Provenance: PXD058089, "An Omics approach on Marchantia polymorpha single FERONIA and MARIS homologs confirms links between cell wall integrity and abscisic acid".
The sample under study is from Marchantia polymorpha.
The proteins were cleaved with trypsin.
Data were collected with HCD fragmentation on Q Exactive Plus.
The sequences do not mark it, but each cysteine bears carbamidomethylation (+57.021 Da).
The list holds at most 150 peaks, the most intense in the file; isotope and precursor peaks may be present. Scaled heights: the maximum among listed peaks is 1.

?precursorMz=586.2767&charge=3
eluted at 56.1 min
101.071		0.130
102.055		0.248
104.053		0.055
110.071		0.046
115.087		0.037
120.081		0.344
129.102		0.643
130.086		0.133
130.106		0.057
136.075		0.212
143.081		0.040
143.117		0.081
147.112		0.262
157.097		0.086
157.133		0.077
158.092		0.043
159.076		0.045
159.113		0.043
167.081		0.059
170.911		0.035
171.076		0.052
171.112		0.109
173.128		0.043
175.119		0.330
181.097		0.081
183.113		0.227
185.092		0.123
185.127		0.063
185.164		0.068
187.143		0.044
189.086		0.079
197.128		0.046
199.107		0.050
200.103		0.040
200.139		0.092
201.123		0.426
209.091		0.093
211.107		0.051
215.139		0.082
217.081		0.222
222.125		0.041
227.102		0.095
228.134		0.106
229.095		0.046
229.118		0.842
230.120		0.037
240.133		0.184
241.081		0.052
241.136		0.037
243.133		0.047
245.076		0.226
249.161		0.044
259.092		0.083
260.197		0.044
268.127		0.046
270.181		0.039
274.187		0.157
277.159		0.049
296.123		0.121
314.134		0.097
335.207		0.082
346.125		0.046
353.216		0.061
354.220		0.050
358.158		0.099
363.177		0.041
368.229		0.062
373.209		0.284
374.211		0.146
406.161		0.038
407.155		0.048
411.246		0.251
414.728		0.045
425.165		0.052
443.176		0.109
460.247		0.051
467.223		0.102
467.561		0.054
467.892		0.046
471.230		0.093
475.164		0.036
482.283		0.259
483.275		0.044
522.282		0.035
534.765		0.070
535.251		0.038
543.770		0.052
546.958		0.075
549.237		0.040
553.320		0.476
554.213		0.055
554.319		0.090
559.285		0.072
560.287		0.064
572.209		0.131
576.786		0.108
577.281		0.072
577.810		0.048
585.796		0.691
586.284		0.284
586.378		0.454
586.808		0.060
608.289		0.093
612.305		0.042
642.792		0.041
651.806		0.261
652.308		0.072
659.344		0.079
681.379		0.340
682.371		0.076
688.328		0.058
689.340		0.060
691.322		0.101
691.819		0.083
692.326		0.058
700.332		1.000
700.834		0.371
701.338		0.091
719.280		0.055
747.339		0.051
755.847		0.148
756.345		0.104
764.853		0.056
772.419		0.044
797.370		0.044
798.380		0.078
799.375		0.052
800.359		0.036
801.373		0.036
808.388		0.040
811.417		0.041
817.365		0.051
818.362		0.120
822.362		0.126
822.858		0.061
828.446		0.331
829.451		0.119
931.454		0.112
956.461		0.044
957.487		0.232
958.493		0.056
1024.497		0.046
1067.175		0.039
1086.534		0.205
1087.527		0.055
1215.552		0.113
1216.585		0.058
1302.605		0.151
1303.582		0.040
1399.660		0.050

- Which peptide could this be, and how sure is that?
  IDEPSEEEFQAAHVR
Conf.: firm

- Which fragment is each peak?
  101.07: imm Q; 102.06: imm E; 110.07: imm H; 115.09: int AA-CO; 120.08: imm F; 143.08: int AA; 157.10: int PS-CO; 158.09: y1-NH3; 167.08: int PS-H2O; 175.12: y1; 185.09: int PS; 189.09: int SE-CO; 199.11: int EP-CO; 200.10: int QA; 201.12: a2; 209.09: int EP-H2O; 211.11: b2-H2O; 217.08: int SE; 227.10: int EP; 229.12: b2; 230.12: b2 iso1; 241.08: int EE-H2O; 245.08: int DE; 259.09: int EE; 274.19: y2; 296.12: int EPS-H2O; 314.13: int EPS; 346.13: int SEE; 358.16: b3; 406.16: int EEF; 411.25: y3; 414.73: y7++; 443.18: int EPSE; 467.22: y12+++; 467.56: y12+++ iso1; 467.89: y12+++ iso2; 475.16: int SEEE; 482.28: y4; 534.77: y9-H2O++; 535.25: y9-NH3++; 543.77: y9++; 553.32: y5; 554.32: y5 iso1; 608.29: y10++; 651.81: y11++; 652.31: y11++ iso1; 681.38: y6; 691.32: y12-H2O++; 691.82: y12-H2O++ iso1; 692.33: y12-H2O++ iso2; 700.33: y12++; 700.83: y12++ iso1; 701.34: y12++ iso2; 755.85: y13-H2O++; 756.35: y13-H2O++ iso1; 764.85: y13++; 811.42: y7-NH3; 822.36: y14++; 822.86: y14++ iso1; 828.45: y7; 829.45: y7 iso1; 957.49: y8; 958.49: y8 iso1; 1086.53: y9; 1302.61: y11; 1399.66: y12